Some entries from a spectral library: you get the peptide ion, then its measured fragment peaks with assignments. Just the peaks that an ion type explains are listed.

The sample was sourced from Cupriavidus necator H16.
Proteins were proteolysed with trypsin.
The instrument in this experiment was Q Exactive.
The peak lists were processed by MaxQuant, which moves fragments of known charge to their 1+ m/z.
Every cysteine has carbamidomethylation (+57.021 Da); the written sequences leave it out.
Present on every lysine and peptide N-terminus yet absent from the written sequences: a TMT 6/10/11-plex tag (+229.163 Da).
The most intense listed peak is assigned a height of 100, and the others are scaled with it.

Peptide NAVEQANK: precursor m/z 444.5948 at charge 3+
101.0721 19 immonium Q
102.0562 27 immonium E
230.1718 60 cleaved tag
240.0995 11 int EQ-H2O
258.1104 3 int EQ
316.2202 4 a1
344.2154 28 b1
376.2780 41 y1
387.2577 21 a2
415.2527 100 b2
473.2944 10 y2-NH3
486.3265 10 a3
490.3213 45 y2
514.3217 64 b3
544.3332 4 y3-NH3
561.3587 28 y3
615.3689 6 a4
643.3641 39 b4
671.4075 6 y4-H2O
672.3904 8 y4-NH3
689.4159 4 y4
743.4277 2 a5
771.4225 8 b5
Probability correct: 99%

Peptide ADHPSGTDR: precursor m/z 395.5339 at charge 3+
110.0722 55 immonium H
112.0878 5 immonium R-NH3
157.0981 11 int PS-CO
158.0933 7 y1-NH3
167.0824 1 int PS-H2O
175.1199 33 y1
185.0931 5 int PS
216.0991 1 y4-NH3 2+
217.0826 1 int TD
230.1715 14 cleaved tag
242.1151 1 int PSG
268.1462 1 b3-H2O 2+
273.1207 6 y2-NH3
273.2137 5 a1
290.1472 1 y2
301.2090 11 b1
360.1870 1 b5-H2O 2+
361.1374 2 int SGTD
374.1688 1 y3-NH3
391.1945 1 y3
416.2361 100 b2
431.1896 2 y4-NH3
448.2169 20 y4
458.1889 1 int PSGTD
517.2384 4 y5-H2O
518.2204 2 y5-NH3
525.3006 35 a3
535.2491 60 y5
535.2832 3 b3-H2O
553.2952 22 b3
614.2926 2 y6-H2O
632.3019 30 y6
Probability correct: 99%

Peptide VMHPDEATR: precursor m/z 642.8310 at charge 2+
110.0723 14 immonium H
112.0878 10 immonium R-NH3
157.1091 4 y1-H2O
158.0935 10 y1-NH3
175.1201 56 y1
230.1717 70 cleaved tag
259.1411 5 y2-NH3
301.2456 20 a1
329.2406 26 b1
342.1303 6 int PDE
347.2052 12 y3
460.2798 23 b2
469.7349 8 b6 2+
476.2487 36 y4
505.2536 6 b7 2+
546.7709 3 b8-H2O 2+
569.3442 17 a3
597.3408 28 b3
671.2999 3 y6-NH3
688.3285 20 y6
809.4216 36 b5
825.3823 11 y7
956.4279 18 y8
1284.6536 100 prec
Probability correct: 99%

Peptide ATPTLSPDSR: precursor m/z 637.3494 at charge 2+
112.0879 8 immonium R-NH3
158.0934 8 y1-NH3
175.1201 24 y1
230.1717 61 cleaved tag
245.1260 7 y2-NH3
262.1527 100 y2
273.2142 10 a1
300.1210 3 int SPD
301.2091 22 b1
374.2621 6 a2
402.2574 24 b2
457.2058 7 y4-NH3
474.2334 3 y4
600.3575 10 b4
685.4464 7 a5
713.4408 15 b5
800.4729 11 b6
872.4501 18 y8
973.4972 7 y9
1012.5480 18 b8
1273.6981 90 prec
Probability correct: 99%

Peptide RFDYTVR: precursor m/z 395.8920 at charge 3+
112.0880 17 immonium R-NH3
120.0818 71 immonium F
136.0767 58 immonium Y
158.0935 24 y1-NH3
175.1201 89 y1
193.6406 18 b1 2+
230.1717 99 cleaved tag
257.1628 8 y2-NH3
274.1888 22 y2
375.2370 30 y3
505.3481 11 a2
516.3154 7 b2-NH3
538.3008 34 y4
631.3425 26 b3-NH3
648.3702 100 b3
653.3276 7 y5
800.3950 7 y6
811.4329 12 b4
884.4868 21 a5
894.4689 14 b5-H2O
912.4832 14 b5
1185.6639 93 prec
Probability correct: 99%

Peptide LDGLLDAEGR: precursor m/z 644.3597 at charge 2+
102.0561 8 immonium E
112.0881 8 immonium R-NH3
158.0934 15 y1-NH3
175.1202 31 y1
215.1153 6 y2-NH3
230.1718 100 cleaved tag
232.1419 23 y2
315.2615 28 a1
343.2563 27 b1
432.2224 28 y4
458.2835 15 b2
515.3067 8 b3
600.3966 4 a4
628.3891 13 b4
741.4730 5 b5
830.4397 18 y8
856.5012 21 b6
927.5382 4 b7
1056.5826 4 b8
1287.7152 84 prec
Probability correct: 99%